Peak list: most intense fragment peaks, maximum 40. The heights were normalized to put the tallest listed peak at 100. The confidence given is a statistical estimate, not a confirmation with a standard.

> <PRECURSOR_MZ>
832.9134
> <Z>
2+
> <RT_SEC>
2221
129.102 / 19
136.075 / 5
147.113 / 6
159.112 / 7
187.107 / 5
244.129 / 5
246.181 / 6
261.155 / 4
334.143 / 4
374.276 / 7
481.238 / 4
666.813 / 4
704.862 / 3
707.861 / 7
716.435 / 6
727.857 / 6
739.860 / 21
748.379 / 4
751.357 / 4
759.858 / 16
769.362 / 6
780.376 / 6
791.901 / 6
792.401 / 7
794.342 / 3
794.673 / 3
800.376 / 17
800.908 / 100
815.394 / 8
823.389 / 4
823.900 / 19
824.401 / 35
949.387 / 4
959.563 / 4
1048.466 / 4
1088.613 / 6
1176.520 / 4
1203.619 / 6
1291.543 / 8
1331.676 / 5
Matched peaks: {"y1-H2O": 129.102, "y1": 147.113, "a2": 159.112, "b2": 187.107, "int(KD)": 244.129, "y2": 246.181, "b3": 334.143, "y3": 374.276, "y12-CH4SO^2": 707.861, "y6": 716.435, "y12^2": 739.860, "b13^2": 759.858, "precursor-CH4SO^2": 800.908, "precursor-H2O^2": 823.900, "precursor-NH3^2": 824.401, "b8": 949.387, "b9": 1048.466, "b10": 1176.520, "y10": 1203.619, "b11": 1291.543, "y11": 1331.676}
Best candidate: SVM[+15.9949]QDEKDVQDKVK (confidence 0.99)
Modified residues: oxidation on M3
Chemical formula: C68H117N19O27S
Calculated monoisotopic mass: 1663.8087 Da
Error: +2.1 ppm
Intensity explained: 74%
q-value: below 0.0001

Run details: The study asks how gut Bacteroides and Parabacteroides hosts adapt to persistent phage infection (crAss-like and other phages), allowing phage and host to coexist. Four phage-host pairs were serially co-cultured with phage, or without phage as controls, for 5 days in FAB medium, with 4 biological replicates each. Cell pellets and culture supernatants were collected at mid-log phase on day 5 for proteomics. For digestion, trypsin was used. Peptides were fragmented with HCD and the spectra were recorded on Orbitrap Exploris 480.